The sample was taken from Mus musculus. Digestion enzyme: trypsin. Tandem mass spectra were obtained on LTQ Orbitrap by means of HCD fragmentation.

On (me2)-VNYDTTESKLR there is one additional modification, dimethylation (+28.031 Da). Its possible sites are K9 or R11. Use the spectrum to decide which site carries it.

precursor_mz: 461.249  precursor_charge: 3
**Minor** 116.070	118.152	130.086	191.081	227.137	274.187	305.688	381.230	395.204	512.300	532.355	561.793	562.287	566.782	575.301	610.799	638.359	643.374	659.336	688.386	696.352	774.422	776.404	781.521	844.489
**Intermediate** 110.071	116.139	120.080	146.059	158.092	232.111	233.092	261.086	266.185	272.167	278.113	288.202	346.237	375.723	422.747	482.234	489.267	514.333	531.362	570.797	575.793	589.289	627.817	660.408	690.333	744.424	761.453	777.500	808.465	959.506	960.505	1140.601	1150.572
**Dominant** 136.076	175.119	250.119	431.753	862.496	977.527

So it is K9: (me2)-VNYDTTESK(me2)LR. K9 fits y1 at 175.119 and y2 at 288.202; the alternative, R11, fails to.

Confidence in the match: good
Peak identities:
250.119 int. NY-CO
977.527 y8
175.119 y1
136.076 imm Y
862.496 y7
431.753 y7++
531.362 y4
761.453 y6
627.817 y10++
266.185 y4++
660.408 y5
570.797 y9++
489.267 y8++
278.113 int. NY
960.505 y8-NH3
158.092 y1-NH3
288.202 y2
514.333 y4-NH3
422.747 y7-H2O++
744.424 y6-NH3
1140.601 y9
844.489 y7-H2O
381.230 y6++
643.374 y5-NH3
561.793 y9-H2O++
562.287 y9-NH3++